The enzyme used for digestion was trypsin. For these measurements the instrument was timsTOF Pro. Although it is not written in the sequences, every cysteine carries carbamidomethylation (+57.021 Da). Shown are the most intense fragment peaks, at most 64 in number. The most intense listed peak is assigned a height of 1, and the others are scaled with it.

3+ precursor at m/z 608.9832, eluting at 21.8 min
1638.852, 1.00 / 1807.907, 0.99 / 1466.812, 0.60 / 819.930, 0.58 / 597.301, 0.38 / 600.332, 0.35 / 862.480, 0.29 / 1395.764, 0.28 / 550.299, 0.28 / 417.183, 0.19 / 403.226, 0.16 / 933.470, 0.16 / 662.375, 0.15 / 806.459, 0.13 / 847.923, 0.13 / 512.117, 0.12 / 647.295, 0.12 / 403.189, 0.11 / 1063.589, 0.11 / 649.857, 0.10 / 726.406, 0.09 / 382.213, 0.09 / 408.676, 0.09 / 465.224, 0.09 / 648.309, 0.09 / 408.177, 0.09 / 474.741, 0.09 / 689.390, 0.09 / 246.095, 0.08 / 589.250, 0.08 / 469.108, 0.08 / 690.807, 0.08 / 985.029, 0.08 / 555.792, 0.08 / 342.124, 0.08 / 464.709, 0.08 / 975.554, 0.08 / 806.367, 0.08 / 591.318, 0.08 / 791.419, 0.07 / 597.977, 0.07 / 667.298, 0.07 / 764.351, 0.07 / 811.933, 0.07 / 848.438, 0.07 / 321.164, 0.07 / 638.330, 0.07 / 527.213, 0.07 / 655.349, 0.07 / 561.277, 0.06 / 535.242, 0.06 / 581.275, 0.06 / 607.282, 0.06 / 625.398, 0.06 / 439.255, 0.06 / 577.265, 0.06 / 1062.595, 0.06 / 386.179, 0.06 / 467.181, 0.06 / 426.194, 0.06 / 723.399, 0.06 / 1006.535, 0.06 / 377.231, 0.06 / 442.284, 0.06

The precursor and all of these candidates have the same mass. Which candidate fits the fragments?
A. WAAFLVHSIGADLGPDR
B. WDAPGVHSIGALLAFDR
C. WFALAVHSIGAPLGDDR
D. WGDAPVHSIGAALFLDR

Option D. Series b and y, matched ions: 2 for A, 8 for B, 2 for C and 13 for D.

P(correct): 99%
Annotated peaks:
y_3 403.226
y_4 550.299
y_11-H2O²⁺ 591.318
y_11²⁺ 600.332
b_13²⁺ 638.330
y_12²⁺ 649.857
y_13-H2O²⁺ 689.390
y_15²⁺ 791.419
y_16²⁺ 819.930
y_8 862.480
y_9 975.554
y_10 1062.595
y_13 1395.764
y_14 1466.812
y_16 1638.852